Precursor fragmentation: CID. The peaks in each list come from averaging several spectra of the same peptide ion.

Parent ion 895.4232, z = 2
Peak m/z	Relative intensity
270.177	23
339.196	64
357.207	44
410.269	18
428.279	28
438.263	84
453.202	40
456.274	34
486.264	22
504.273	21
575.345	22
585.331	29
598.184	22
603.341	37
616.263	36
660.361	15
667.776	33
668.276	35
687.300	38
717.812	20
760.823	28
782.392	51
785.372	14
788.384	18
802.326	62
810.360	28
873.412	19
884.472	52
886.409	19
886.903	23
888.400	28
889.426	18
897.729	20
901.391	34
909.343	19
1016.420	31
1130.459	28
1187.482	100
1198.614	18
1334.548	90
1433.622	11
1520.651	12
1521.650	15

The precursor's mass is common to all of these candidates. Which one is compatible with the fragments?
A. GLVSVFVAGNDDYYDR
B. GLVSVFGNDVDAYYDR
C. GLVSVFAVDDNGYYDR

Option B: GLVSVFGNDVDAYYDR. Counting the matched b and y ions gives 13 for A, 20 for B and 13 for C.

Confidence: very strong, 99%
Labelled peaks: 270.177 b3; 339.196 b4-H2O; 357.207 b4; 428.279 a5; 438.263 b5-H2O; 453.202 y3; 456.274 b5; 575.345 a6; 585.331 b6-H2O; 603.341 b6; 616.263 y4; 660.361 b7; 667.776 y11 2+; 668.276 y11 2+ M+1; 687.300 y5; 760.823 y13 2+; 802.326 y6; 810.360 y14 2+; 886.409 parent-H2O 2+; 886.903 parent-NH3 2+; 889.426 b9; 901.391 y7; 1016.420 y8; 1130.459 y9; 1187.482 y10; 1334.548 y11; 1433.622 y12; 1520.651 y13; 1521.650 y13 M+1